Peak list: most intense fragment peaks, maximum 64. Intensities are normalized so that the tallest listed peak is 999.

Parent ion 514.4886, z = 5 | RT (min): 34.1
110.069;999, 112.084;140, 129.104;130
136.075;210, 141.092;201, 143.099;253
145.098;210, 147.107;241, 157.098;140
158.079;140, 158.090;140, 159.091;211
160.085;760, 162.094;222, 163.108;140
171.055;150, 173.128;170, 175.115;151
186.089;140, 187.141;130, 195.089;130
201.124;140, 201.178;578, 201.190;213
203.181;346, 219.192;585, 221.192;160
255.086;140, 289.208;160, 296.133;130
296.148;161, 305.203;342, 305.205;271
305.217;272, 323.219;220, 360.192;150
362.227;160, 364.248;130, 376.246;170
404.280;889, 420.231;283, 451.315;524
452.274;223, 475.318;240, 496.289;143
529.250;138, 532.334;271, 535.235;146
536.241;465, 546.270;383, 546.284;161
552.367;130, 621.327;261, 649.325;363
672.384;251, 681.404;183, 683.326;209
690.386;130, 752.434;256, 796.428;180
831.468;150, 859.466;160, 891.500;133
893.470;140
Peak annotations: 451.32 y1, 552.37 y2, 681.40 y3, 752.43 y4, 404.28 b1, 532.33 b2, 672.38 b4-18, 296.13 int(TGH), 110.07 imm H
Best candidate: (+304.21)-VQASLAANTFTITGHAETK(+304.21) (0.90)
Elemental formula: C99[13C]14H186N30[15N]2O35
Precursor mass error: -4.0 ppm
Explained intensity: 23%
Protein: Transcription factor BTF3 (Btf3, Q64152)
Position in protein: 121-139
Order not fixed by the main ion series: A3-H15

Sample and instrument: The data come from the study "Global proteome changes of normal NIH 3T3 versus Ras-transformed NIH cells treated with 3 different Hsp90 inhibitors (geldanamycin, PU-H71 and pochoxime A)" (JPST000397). The sample analysed here came from Mus musculus. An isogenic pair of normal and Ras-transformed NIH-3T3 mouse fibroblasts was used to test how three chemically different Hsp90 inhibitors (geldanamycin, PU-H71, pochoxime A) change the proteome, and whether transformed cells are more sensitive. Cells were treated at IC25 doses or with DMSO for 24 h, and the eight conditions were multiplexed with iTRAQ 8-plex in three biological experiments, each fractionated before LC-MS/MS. Sample conditions: material: cultured fibroblast cells; time: 24 h treatment; medium: DMEM with 10% fetal bovine serum; mixed in run: normal NIH-3T3 and Ras-transformed NIH-3T3 cells treated with vehicle (DMSO), geldanamycin, PU-H71 or pochoxime A. Cleaved with trypsin. For these measurements the instrument was TripleTOF 5600.